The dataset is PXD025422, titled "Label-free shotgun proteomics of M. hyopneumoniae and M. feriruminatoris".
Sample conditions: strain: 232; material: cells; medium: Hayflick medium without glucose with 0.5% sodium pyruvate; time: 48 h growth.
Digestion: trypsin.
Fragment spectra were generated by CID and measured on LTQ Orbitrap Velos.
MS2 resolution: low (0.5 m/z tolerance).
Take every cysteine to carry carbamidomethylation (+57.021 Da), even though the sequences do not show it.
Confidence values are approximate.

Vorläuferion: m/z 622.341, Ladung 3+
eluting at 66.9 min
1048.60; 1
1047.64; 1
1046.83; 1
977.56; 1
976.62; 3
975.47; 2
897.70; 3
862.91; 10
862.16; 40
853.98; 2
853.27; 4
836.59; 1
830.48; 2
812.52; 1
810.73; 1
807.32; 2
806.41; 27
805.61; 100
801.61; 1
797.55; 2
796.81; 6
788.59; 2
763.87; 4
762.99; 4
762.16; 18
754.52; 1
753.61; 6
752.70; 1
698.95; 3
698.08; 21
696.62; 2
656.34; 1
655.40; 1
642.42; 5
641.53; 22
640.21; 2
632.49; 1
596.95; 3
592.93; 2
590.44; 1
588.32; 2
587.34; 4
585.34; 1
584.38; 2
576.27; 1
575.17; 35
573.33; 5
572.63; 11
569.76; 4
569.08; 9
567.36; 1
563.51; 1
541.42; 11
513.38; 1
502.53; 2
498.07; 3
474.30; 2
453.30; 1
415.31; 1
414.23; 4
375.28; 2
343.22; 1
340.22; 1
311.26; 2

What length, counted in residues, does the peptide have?
18 residues.

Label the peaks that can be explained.
y3 +IDK = 375.28 | y4 +V = 474.30 | y5 +I = 587.34 | y9++ = 498.07 | y10++ +S = 541.42 | y12++ +AE = 641.53 | y13++ +L = 698.08 | y14++ +Q = 762.16 | y15++ +S = 805.61 | y16++ +I = 862.16 | y16+++ = 575.17 | y17++ +A = 897.70 | b6 = 584.38 | y9-H2O = 976.62 | y11-H2O++ = 596.95 | b6 iso1 = 585.34 | y5 iso1 = 588.32 | y9-H2O iso1 = 977.56

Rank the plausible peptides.
AAISQLAESGHNVIVIDK, 99%

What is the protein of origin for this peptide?
Potassium uptake protein (ktrA, Q5ZZZ4, Mesomycoplasma hyopneumoniae), residues 17 to 34.

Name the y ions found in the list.
y3, y4, y5, y9, y10, y12, y13, y14, y15, y16 and y17.